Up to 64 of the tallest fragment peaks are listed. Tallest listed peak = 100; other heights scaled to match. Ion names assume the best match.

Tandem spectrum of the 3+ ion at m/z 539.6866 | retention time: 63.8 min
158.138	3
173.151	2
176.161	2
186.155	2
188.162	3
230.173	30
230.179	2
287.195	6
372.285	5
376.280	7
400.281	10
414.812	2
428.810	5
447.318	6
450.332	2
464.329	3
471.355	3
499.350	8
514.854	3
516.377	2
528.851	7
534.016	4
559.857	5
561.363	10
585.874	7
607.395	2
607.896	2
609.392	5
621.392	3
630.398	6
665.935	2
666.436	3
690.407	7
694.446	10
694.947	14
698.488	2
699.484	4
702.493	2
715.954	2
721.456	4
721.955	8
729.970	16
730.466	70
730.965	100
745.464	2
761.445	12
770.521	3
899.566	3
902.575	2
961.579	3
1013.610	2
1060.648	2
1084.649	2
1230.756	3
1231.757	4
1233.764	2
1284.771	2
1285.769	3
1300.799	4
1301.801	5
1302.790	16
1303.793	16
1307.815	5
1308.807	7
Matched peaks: 376.280 -> y1 | 447.318 -> y2 | 561.363 -> y3 | 690.407 -> y4 | 761.445 -> y5 | 559.857 -> y6(2+) | 609.392 -> y7(2+) | 665.935 -> y8(2+) | 287.195 -> b1 | 400.281 -> b2 | 499.350 -> b3 | 428.810 -> b4(2+) | 464.329 -> b5(2+) | 528.851 -> b6(2+) | 585.874 -> b7(2+) | 621.392 -> b8(2+) | 372.285 -> a2 | 471.355 -> a3 | 534.016 -> precursor-17(3+) | 230.173 -> tag ion | 666.436 -> y8(2+) M+1
Possible identities: {"(tmt)-GLVK(tmt)AENAK(tmt)": 0.99}
Molecular formula: C64[13C]12H132N15[15N]3O19
Theoretical neutral mass: 1616.0230 Da
Bonds covered: 8 of 8
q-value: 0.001
Measured neutral mass: 1616.038 Da
Order not shown by the fragments: none

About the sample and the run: Species of origin: Desulfitobacterium hafniense DCB-2. Recorded for this sample: strain: DCB-2; material: cells; extract: OFF-Gel peptide fraction; fraction: 11. Proteins were proteolysed with trypsin. Spectra were acquired by HCD fragmentation; the instrument was Orbitrap Fusion Lumos.